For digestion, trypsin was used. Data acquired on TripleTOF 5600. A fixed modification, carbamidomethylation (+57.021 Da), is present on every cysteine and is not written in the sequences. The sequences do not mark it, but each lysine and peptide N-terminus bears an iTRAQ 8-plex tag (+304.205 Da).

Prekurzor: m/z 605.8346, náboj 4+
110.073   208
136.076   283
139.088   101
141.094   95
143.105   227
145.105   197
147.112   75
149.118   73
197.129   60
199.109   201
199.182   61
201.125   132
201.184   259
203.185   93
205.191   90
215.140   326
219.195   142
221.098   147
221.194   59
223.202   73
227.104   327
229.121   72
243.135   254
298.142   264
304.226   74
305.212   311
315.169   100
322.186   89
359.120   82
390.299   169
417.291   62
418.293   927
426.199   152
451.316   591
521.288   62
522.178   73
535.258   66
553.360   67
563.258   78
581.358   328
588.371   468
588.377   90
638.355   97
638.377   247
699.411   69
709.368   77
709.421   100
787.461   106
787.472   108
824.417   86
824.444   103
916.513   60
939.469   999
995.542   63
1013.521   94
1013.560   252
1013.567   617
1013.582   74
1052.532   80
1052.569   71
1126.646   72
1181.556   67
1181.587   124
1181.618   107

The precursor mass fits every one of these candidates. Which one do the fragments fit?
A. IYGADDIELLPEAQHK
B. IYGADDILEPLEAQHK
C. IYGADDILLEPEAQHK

A, i.e. IYGADDIELLPEAQHK. How many b and y ions match? 14 for A, 12 for B and 12 for C.

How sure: 99%
Assigned peaks: imm(H) (110.07) | imm(Y) (136.08) | internal PE-CO (199.11) | internal IE-CO (215.14) | internal PE (227.10) | internal IE (243.14) | intact tag (305.21) | internal GADD (359.12) | a1 (390.30) | b1 (418.29) | internal PEAQ (426.20) | y1 (451.32) | a2 (553.36) | internal PEAQH (563.26) | b2 (581.36) | y2 (588.38) | b3 (638.38) | y3-NH3 (699.41) | b4 (709.42) | y4 (787.47) | b5 (824.44) | y5 (916.51) | b6 (939.47) | y6-H2O (995.54) | y6 (1013.57) | b7 (1052.57) | y7 (1126.65) | b8 (1181.59)